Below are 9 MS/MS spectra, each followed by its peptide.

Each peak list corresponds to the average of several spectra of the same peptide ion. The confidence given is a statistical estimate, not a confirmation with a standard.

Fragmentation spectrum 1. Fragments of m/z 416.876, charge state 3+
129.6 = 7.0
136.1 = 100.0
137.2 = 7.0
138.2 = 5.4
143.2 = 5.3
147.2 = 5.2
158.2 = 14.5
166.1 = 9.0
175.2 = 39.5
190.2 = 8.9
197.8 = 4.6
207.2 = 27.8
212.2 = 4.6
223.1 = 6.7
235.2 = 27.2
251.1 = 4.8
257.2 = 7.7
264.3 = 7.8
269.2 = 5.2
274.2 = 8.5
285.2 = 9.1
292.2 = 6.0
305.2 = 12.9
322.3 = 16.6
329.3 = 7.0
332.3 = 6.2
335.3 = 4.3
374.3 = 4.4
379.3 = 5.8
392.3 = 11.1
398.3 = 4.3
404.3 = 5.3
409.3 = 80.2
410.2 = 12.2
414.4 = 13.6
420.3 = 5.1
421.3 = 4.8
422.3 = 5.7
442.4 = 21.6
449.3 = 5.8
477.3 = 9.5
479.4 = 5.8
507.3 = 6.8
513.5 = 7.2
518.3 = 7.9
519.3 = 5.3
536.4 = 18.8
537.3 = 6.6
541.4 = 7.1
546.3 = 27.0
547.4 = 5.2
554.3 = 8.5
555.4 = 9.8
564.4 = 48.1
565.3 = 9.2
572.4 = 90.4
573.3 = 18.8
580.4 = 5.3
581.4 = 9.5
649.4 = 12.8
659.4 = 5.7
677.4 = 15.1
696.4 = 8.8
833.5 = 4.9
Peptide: PHGSAGGLYSFR - 99%
Modifications: none; Chemical formula: C56H81N17O16; Stretches of unproven order: P1-H2, A5-G6
Annotation:
ion	m/z
y1+	175.2
y2+	322.3
y3+	409.3
y4+	572.4
b2+	235.2
b3+	292.2
b4+	379.3
b4++	190.2
b6+	507.3
b7+	564.4
b8+	677.4
y1-NH3+	158.2
y2-NH3+	305.2
y3-NH3+	392.3
y4-H2O+	554.3
y4-NH3+	555.4
b7-H2O+	546.3
b8-H2O+	659.4
a2+	207.2
a5+	422.3
immonium Y	136.1
y3+ isotope	410.2
b7-H2O+ isotope	547.4
b7+ isotope	565.3
y4+ isotope	573.3

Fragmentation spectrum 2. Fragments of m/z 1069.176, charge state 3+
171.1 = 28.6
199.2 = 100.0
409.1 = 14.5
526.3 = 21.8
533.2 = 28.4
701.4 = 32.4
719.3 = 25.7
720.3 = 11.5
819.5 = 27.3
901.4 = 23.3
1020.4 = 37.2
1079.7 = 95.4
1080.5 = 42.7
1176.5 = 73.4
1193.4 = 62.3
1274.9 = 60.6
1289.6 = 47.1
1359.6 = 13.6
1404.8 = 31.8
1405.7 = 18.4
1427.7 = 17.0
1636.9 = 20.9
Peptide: LLVAEMYN[Deamidated]LGWDYPLHLGVTEAGEGEDGR - 90%
Modifications: deamidation on N8; Chemical formula: C143H213N35O47S; Stretches of unproven order: L1-A4, N8-L9, W11-Y13, P14-H16, G18-V19, T20-A22, G23-E24, G25-R29
Annotation:
ion	m/z
y5+	533.2
y7+	719.3
y10+	1020.4
y12+	1176.5
y13+	1289.6
y16+	1636.9
y19+++	701.4
y20++	1079.7
y22++	1193.4
y23++	1274.9
y25++	1404.8
b5+	526.3
y9-H2O+	901.4
a2+	199.2
y7+ isotope	720.3

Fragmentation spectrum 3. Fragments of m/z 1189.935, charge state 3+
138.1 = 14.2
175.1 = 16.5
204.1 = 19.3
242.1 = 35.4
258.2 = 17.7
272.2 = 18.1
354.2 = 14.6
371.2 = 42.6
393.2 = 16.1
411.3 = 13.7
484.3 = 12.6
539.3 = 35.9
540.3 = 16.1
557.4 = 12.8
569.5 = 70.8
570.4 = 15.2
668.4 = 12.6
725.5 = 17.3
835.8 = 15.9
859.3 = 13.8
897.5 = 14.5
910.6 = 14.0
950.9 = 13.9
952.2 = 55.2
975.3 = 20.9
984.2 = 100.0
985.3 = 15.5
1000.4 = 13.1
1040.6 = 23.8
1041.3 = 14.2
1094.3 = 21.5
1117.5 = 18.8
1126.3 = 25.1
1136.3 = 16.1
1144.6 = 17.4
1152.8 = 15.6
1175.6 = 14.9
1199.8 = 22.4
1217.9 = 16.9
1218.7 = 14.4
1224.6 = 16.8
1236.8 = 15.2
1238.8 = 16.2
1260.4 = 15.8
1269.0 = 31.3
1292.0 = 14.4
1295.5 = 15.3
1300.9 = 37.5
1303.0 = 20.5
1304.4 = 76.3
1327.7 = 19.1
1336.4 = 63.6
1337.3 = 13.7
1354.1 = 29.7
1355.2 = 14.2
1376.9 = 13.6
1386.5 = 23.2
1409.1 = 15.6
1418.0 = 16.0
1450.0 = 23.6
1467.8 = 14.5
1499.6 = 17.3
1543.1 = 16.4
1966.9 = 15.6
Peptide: LQELSVQVATTM[Oxidation]GNLPGTSANHGTM[Oxidation]SNAGVPLIAR - 99%
Modifications: oxidation on M12 and oxidation on M25; Chemical formula: C149H251N45O52S2; Stretches of unproven order: L1-Q2, Q7-V8, G13-N14, P16-T24, M25-S26, P31-A34
Annotation:
ion	m/z
y1+	175.1
y5+	569.5
y6+	668.4
y7+	725.5
y9+	910.6
y11+	1144.6
y20+	1966.9
y20++	984.2
y21++	1040.6
y23++	1126.3
y24++	1199.8
y26++	1300.9
y27++	1336.4
y29++	1450.0
y30++	1499.6
y31++	1543.1
b2+	242.1
b3+	371.2
b4+	484.3
b8+	897.5
b27++	1386.5
y28-H2O++	1376.9
b3-NH3+ or y7-H2O++	354.2
y23-NH3++ or y23-H2O++	1117.5
y5+ isotope	570.4

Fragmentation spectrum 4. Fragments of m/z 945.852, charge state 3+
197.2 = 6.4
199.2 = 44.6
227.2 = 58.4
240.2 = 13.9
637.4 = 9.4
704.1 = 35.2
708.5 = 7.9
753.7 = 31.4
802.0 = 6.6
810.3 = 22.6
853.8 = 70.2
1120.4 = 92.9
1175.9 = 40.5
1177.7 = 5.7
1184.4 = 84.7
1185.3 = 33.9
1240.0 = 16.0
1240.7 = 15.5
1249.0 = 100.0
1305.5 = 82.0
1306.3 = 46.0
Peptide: LLLEQQELYSIVGRPNVFVYGELR - 90%
Modifications: none; Chemical formula: C131H207N33O37; Stretches of unproven order: Q6-Y9, G13-V19, Y20-R24
Annotation:
ion	m/z
y5+	637.4
y12++	704.1
y13++	753.7
y14++	810.3
y15++	853.8
y19++	1120.4
y20++	1184.4
y21++	1249.0
y22++	1305.5
b2+	227.2
b6-NH3+	708.5
a2+	199.2
y21-H2O++ or y21-NH3++	1240.0

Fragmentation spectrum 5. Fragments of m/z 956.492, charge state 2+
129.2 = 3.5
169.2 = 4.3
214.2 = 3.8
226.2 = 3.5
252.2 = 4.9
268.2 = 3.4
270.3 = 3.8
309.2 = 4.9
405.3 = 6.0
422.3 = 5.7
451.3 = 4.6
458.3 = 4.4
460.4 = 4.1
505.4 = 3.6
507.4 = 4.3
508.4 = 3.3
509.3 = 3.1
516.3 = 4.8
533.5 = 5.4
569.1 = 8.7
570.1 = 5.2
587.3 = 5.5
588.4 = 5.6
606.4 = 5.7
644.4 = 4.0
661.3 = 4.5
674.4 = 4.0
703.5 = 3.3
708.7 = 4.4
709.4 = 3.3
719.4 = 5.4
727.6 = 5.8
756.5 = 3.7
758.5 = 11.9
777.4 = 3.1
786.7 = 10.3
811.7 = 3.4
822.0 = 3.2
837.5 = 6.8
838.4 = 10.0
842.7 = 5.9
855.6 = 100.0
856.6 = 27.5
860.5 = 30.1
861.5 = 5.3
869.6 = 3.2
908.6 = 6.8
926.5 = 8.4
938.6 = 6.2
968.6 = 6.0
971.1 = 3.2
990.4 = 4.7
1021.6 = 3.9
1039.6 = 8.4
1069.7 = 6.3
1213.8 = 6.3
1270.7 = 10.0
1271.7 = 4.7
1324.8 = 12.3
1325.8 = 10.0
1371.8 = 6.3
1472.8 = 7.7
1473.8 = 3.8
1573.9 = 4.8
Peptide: LGPATTTGGSTLPPQQGSNK - 99%
Modifications: none; Chemical formula: C80H134N24O30; Stretches of unproven order: L1-P3, P14-Q15, G17-K20
Annotation:
ion	m/z
y4+	405.3
y5+	533.5
y7+	758.5
y8+	855.6
y9+	968.6
y10+	1069.7
y12+	1213.8
y13+	1270.7
y14+	1371.8
y15+	1472.8
y16+	1573.9
b3+	268.2
b9+	756.5
y1-H2O+	129.2
y5-NH3+	516.3
y6-NH3+	644.4
y8-H2O+	837.5
y8-NH3+	838.4
b5-H2O+	422.3
b11-H2O+	926.5
b12-H2O+	1039.6
y8+ isotope	856.6
y13+ isotope	1271.7
y15+ isotope	1473.8

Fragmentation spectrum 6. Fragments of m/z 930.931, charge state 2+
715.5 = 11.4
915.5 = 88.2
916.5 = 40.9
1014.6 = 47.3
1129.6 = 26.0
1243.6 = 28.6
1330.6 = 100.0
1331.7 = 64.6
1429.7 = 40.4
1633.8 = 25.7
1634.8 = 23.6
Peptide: NIGFVSNDVGLDADHC[Carbamidomethyl]K - 90%
Modifications: carbamidomethylation on C16; Chemical formula: C78H121N23O28S; Stretches of unproven order: N1-I2, G3-F4, G10-K17
Annotation:
ion	m/z
y8+	915.5
y9+	1014.6
y10+	1129.6
y11+	1243.6
y12+	1330.6
y13+	1429.7
y15+	1633.8
b7-NH3+ or y13++	715.5
y8+ isotope	916.5
y12+ isotope	1331.7
y15+ isotope	1634.8

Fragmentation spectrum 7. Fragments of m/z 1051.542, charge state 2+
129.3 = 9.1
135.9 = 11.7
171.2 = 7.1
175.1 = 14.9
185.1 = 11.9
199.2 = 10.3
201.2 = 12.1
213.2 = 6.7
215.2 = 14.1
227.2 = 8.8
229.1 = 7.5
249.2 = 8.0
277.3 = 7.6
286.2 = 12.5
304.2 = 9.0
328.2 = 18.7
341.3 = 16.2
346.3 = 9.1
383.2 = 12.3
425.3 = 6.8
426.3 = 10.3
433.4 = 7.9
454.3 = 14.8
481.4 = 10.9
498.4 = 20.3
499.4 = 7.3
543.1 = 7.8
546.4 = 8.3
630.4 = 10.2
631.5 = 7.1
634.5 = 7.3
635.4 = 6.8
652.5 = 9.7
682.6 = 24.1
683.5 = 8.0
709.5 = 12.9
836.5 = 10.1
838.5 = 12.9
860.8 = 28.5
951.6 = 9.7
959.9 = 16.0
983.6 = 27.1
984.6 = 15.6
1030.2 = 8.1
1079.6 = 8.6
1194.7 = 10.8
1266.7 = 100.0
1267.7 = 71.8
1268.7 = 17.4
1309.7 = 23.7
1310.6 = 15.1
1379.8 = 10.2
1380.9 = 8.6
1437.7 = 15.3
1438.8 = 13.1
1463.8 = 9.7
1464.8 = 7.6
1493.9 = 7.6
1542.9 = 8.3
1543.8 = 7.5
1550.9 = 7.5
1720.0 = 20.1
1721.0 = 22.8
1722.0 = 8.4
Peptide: PSPTPENLPADGEDALPLLR - 90%
Modifications: none; Chemical formula: C92H148N24O32; Stretches of unproven order: P1-S2, P3-T4, P5-E6, P9-D11, G12-D14, A15-L16, P17-L19
Annotation:
ion	m/z
y1+	175.1
y4+	498.4
y6+	682.6
y9+	983.6
y12+	1266.7
y13+	1379.8
y14+	1493.9
y16+	1720.0
y16++	860.8
y18++	959.9
b2+	185.1
b4+	383.2
b8+	836.5
y4-NH3+	481.4
y4+ isotope	499.4
y6+ isotope	683.5
y9+ isotope	984.6
y12+ isotope	1267.7
y13+ isotope	1380.9
y16+ isotope	1721.0

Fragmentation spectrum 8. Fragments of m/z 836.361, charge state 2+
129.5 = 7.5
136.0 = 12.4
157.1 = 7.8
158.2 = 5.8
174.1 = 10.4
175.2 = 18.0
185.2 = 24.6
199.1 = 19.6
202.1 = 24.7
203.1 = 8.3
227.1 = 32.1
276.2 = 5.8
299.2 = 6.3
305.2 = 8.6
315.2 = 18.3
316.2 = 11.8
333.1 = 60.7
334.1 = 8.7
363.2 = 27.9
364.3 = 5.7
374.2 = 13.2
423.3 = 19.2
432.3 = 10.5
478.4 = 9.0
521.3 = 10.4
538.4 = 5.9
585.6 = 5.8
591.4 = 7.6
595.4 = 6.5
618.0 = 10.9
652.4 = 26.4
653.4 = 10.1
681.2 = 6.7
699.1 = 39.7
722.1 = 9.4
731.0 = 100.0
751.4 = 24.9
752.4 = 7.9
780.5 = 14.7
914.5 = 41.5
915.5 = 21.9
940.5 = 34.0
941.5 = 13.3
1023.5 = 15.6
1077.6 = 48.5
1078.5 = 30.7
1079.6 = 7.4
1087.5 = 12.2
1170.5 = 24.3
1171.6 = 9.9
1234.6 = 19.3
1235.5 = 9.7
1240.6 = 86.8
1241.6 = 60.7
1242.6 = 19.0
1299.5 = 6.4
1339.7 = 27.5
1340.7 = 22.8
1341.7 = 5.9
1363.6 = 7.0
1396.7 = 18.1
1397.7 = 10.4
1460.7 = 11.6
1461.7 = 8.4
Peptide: NSMVYYYC[Carbamidomethyl]LDSTR - 99%
Modifications: carbamidomethylation on C8; Chemical formula: C72H106N18O24S2; Stretches of unproven order: N1-S2
Annotation:
ion	m/z
y1+	175.2
y2+	276.2
y3+	363.2
y4+	478.4
y5+	591.4
y6+	751.4
y7+	914.5
y8+	1077.6
y9+	1240.6
y10+	1339.7
b2+	202.1
b3+	333.1
b4+	432.3
b5+	595.4
b11+	1396.7
y1-H2O+	157.1
b2-NH3+	185.2
b3-H2O+	315.2
a2+	174.1
a3+	305.2
y3+ isotope	364.3
y6+ isotope	752.4
y7+ isotope	915.5
y8+ isotope	1078.5
y9+ isotope	1241.6
y10+ isotope	1340.7
b11+ isotope	1397.7

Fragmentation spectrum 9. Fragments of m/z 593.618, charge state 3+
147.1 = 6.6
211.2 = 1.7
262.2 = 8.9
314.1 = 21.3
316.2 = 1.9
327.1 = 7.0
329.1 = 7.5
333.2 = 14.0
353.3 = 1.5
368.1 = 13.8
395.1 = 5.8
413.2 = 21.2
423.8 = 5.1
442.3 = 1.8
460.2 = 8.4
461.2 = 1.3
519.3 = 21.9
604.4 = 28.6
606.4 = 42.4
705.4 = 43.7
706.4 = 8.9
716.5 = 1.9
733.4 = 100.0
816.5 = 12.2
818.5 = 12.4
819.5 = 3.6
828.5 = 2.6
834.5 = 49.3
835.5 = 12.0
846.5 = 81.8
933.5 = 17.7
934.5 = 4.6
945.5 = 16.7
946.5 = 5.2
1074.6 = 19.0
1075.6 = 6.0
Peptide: RASSSDELVEVSGEADK - 99%
Modifications: none; Chemical formula: C71H119N21O32; Stretches of unproven order: R1-D6, G13-E14
Annotation:
ion	m/z
y1+	147.1
y2+	262.2
y3+	333.2
y5+	519.3
y6+	606.4
y7+	705.4
y8+	834.5
y9+	933.5
b6+	604.4
b7+	733.4
b8+	846.5
b8++	423.8
b9+	945.5
b10+	1074.6
y8-H2O+	816.5
b8-H2O+	828.5
a8+	818.5
y7+ isotope	706.4
y8+ isotope	835.5
y9+ isotope	934.5
b9+ isotope	946.5
b10+ isotope	1075.6

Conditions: The material is from Zea mays. The data were collected using HCD fragmentation. MS2 resolution: low (0.5 m/z tolerance).